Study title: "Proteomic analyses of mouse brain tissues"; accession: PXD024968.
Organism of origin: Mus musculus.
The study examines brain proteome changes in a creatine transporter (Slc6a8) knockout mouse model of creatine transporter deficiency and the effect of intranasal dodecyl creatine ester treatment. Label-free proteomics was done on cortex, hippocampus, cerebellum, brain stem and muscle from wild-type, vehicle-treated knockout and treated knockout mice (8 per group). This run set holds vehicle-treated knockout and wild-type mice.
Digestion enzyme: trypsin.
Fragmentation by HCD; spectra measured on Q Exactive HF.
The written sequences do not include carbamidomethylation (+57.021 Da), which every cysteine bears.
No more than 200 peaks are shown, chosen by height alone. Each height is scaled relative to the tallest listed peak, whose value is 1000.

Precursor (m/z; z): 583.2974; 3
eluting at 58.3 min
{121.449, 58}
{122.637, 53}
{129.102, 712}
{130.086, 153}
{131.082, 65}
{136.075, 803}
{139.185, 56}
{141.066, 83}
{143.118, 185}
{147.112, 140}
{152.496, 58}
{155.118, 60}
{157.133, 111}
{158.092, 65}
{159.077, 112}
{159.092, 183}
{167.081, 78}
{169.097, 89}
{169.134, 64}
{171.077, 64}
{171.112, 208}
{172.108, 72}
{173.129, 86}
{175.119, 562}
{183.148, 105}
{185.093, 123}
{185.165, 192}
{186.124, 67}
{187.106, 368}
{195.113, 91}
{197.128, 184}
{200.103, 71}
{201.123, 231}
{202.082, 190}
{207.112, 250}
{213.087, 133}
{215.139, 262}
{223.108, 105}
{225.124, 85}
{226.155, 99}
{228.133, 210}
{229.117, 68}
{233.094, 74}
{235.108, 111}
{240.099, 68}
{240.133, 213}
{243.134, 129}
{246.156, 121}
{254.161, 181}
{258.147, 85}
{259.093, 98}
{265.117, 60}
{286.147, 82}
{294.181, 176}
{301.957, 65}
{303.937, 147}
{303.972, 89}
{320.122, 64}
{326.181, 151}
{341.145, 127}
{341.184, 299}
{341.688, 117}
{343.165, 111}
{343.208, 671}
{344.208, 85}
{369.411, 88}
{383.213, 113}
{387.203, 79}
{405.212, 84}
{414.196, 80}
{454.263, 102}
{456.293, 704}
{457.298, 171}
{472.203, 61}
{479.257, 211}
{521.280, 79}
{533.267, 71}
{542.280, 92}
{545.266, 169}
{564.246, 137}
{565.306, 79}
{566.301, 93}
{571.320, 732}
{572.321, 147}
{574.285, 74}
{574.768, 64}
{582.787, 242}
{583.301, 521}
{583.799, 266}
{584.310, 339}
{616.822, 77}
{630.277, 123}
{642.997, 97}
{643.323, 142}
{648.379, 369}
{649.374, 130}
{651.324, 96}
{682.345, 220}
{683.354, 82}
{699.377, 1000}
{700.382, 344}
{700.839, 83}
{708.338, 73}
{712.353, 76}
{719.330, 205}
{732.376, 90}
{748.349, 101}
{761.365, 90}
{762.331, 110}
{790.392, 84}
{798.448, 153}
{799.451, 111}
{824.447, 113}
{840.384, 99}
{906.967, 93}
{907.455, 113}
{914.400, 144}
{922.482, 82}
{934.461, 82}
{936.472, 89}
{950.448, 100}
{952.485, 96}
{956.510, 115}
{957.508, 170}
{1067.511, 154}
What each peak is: 699.38 = y(6), 136.08 = imm(Y), 571.32 = y(5), 456.29 = y(4), 343.21 = y(3), 175.12 = y(1), 700.38 = y(6) isotope, 341.18 = y(6)-H2O++, 682.35 = y(6)-NH3, 171.11 = b(2), 143.12 = a(2), 159.09 = imm(W), 457.30 = y(4) isotope, 798.45 = y(7), 326.18 = y(3)-NH3, 572.32 = y(5) isotope, 246.16 = y(2), 341.69 = y(6)-H2O++ isotope, 956.51 = y(9), 799.45 = y(7) isotope, 344.21 = y(3) isotope, 683.35 = y(6)-NH3 isotope, 414.20 = int AVQD, 172.11 = y(3)++, 158.09 = y(1)-NH3
Putative peptide: VAQGWSYSAVQDIPAR
Estimated confidence: almost certain
Alternatives: n/a
Modifications: none | Error: +0.8 ppm | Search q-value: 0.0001 | Protein: Ryanodine receptor 1 (Ryr1, E9PZQ0) | Stretches of unproven order: V1-A2, Q3-Y7, S8-A9